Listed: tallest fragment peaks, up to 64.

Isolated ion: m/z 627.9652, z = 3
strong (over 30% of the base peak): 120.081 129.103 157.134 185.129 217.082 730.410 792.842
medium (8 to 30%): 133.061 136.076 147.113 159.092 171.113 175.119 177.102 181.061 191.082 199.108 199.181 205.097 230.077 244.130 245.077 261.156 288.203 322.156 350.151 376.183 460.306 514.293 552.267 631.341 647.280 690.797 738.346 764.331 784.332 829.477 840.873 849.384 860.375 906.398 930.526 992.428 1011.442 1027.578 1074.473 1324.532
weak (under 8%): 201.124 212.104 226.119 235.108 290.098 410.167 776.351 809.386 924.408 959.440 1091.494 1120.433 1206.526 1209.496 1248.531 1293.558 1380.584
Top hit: ALLGFSSDVTDREDDKN
How sure: secure
Also possible: nothing close
Elemental formula: C78H124N22O32
Calculated monoisotopic mass: 1880.8752 Da
Precursor mass error: -0.8 ppm
Intensity explained: 57%
Bonds covered: 12 of 16
Protein: Striatin (STRN, O43815)
Position in protein: 185-201
Organism: Homo sapiens
Residues the ladder does not order: A1-L2, T10-D11, R12-D14
Fragment matches: 120.081 (Imm-F); 133.061 (y1); 157.134 (a2); 171.113 (internal LG); 177.102 (internal GF-CO); 185.129 (b2); 201.124 (internal VT); 205.097 (internal GF); 217.082 (internal TD); 235.108 (internal FS); 244.130 (y2-NH3); 245.077 (internal ED); 261.156 (y2); 290.098 (internal SSD); 376.183 (y3); 647.280 (y11++); 690.797 (y12++); 764.331 (y13++); 776.351 (y6); 784.332 (y14-NH3++); 792.842 (y14++); 840.873 (y15-NH3++); 849.384 (y15++); 992.428 (y8); 1074.473 (y9-NH3); 1091.494 (y9); 1206.526 (y10); 1293.558 (y11); 1380.584 (y12)

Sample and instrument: The sample comes from Homo sapiens. Conditions of this sample: material: bladder tissue; method: LC-MS/MS, Q Exactive HF. Precursor fragmentation: HCD.